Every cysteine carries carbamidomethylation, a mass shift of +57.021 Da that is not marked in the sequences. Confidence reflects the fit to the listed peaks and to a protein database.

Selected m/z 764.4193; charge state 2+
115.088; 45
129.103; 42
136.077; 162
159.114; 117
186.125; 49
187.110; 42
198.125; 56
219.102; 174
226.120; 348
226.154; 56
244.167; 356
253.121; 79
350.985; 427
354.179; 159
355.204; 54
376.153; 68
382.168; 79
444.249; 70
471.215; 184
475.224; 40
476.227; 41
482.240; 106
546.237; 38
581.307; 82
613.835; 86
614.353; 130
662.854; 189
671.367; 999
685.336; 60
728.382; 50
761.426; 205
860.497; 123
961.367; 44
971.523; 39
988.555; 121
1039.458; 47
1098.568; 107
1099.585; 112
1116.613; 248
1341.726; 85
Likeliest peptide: SVPQQQVFGLAEPK [0.99]
Formula: C69H110N18O21; Monoisotopic mass: 1526.8093 Da; Mass error: +9.7 ppm; Intensity explained: 69%; Precursor neutral mass: 1526.824 Da
Explained peaks: y2 = 244.167, y4 = 444.249, y6 = 614.353, y7 = 761.426, y8 = 860.497, y9 = 988.555, y10 = 1116.613, y12 = 1341.726, y12++ = 671.367, b2 = 187.110, y1-H2O = 129.103, y3-H2O = 355.204, y9-NH3 = 971.523, y10-NH3 = 1099.585, y11-H2O++ = 613.835, y12-NH3++ = 662.854, a2 = 159.114, internal PQ-CO = 198.125, internal PQ = 226.120, internal PQQ = 354.179, internal PQQQ = 482.240, internal PQQQV = 581.307, internal PQQQVF = 728.382

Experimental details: The sample under study is from Homo sapiens. The fragmentation method was HCD.